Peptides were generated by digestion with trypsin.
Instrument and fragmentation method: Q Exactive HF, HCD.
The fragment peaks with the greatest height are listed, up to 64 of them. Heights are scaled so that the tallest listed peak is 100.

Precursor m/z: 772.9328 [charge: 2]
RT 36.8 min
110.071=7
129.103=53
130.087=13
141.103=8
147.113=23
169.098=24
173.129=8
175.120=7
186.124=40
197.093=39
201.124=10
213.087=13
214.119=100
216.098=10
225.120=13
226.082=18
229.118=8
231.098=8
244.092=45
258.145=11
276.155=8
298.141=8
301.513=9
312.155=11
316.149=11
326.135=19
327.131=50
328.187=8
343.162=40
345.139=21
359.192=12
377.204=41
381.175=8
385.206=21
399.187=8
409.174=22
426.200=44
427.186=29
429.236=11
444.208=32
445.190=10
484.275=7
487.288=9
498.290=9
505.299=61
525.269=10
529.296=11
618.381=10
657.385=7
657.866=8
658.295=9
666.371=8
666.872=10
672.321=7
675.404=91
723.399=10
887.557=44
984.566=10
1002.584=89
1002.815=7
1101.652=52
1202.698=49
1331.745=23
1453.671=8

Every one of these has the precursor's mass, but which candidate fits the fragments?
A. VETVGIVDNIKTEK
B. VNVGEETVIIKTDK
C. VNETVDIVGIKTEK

It's C: VNETVDIVGIKTEK.

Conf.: 99%
Peak identities:
mz,ion
129.103,y1-H2O
130.087,y1-NH3
147.113,y1
173.129,internal-TV-CO
186.124,a2
197.093,b2-NH3
201.124,internal-TV
213.087,internal-ET-H2O
214.119,b2
216.098,internal-NE-CO
226.082,internal-NE-H2O
229.118,internal-DI
231.098,internal-ET
244.092,internal-NE
258.145,y2-H2O
276.155,y2
298.141,internal-TVD-H2O
316.149,internal-TVD
326.135,b3-NH3
327.131,internal-NET-H2O
328.187,internal-VDI
343.162,b3
345.139,internal-NET
359.192,y3-H2O
377.204,y3
385.206,internal-DIVG
426.200,b4-H2O
427.186,b4-NH3
429.236,internal-TVDI
444.208,b4
487.288,y4-H2O
505.299,y4
525.269,b5-H2O
618.381,y5
657.866,y12-NH3++
666.371,y12++
666.872,y12++ isotope
675.404,y6
723.399,y13++
887.557,y8
984.566,y9-H2O
1002.584,y9
1101.652,y10
1202.698,y11
1331.745,y12